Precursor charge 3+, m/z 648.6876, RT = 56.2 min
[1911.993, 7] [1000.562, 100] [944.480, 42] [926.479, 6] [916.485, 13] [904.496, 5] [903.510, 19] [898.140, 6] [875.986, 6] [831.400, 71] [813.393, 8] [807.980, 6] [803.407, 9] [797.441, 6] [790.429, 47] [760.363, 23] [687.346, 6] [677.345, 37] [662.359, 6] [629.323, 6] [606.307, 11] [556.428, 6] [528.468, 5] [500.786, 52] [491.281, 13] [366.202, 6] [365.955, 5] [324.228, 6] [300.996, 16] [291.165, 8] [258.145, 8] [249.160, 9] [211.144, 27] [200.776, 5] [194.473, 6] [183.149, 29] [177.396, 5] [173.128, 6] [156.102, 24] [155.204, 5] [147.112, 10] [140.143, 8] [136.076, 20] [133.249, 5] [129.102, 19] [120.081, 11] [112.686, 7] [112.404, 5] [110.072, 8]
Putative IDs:
* KEGGLGSMAIPLLADK(lac)SGK (0.90)
PTMs: lactylation on K16
Molecular formula: C84H146N22O28S
Calculated mass: 1943.0398 Da
Protein match: thioredoxin-dependent peroxiredoxin (LOC113218034, A0A6J1TKC8)
Precursor neutral mass: 1943.041 Da
Residues the ladder does not order: K1-E2, G3-S7, S17-G18
Ions assigned: 129.102 = y1-H2O; 147.112 = y1; 183.149 = internal-IP-CO; 211.144 = internal-IP; 258.145 = b2; 291.165 = y3; 324.228 = internal-IPL; 491.281 = y4; 500.786 = y9(2+); 606.307 = y5; 629.323 = b7; 677.345 = y6; 760.363 = b8; 790.429 = y7; 803.407 = a9; 813.393 = b9-H2O; 831.400 = b9; 903.510 = y8; 916.485 = a10; 926.479 = b10-H2O; 944.480 = b10; 1000.562 = y9

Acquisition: organism=Frankliniella sp. BIOUG14947-G11. The proteins underwent trypsin digestion. The instrument was Q Exactive HF, and the fragmentation method was HCD.